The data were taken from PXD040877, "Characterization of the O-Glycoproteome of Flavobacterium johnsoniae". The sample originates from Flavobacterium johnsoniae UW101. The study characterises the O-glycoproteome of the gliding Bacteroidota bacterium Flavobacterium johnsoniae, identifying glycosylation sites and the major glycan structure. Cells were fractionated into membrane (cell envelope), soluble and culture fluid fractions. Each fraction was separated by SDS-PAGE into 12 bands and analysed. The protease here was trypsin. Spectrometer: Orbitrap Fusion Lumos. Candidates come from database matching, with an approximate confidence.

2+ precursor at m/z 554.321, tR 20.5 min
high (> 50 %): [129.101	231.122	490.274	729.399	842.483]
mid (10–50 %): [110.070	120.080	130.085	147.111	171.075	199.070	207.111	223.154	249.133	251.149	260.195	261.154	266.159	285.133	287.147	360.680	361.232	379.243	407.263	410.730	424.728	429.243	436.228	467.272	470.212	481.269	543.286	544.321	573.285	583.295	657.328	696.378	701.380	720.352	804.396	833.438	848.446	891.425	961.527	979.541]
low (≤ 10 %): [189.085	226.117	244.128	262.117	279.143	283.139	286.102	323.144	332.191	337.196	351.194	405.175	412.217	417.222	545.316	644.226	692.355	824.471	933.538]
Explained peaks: 147.111 y1 +K, 260.195 y2 +L, 407.263 y3 +F, 544.321 y4 +H, 729.399 y6 +GQ, 842.483 y7 +L, 979.541 y8 +H, 490.274 y8 2+, 266.159 b2 +KH, 379.243 b3 +L, 701.380 b6 +GQH, 351.194 b6 2+, 848.446 b7 +F, 424.728 b7 2+, 961.527 b8 +L, 481.269 b8 2+, 129.101 y1-H2O, 130.085 y1-NH3, 249.133 b2-NH3, 361.232 b3-H2O, 933.538 a8, 545.316 p-H2O 2+, 223.154 internal-HL-CO, 251.149 internal-HL, 285.133 internal-HF, 323.144 internal-GQH, 436.228 internal-HLGQ, 470.212 internal-GQHF, 110.070 immonium H, 120.080 immonium F
Top candidate: KHLGQHFLK (prob. 0.99)
Modifications: none; Chemical formula: C52H82N16O11; Calculated mass: 1106.6349 Da; Bonds covered: 7 of 8; Protein: Ribosomal RNA small subunit methyltransferase A (rsmA, A5FLP4); Protein positions: 8-16
Looks chimeric with: ESSFNNPANK [z=2] - 261.154 y2, 332.191 y3, 429.243 y4, 543.286 y5, 657.328 y6, 804.396 y7, 891.425 y8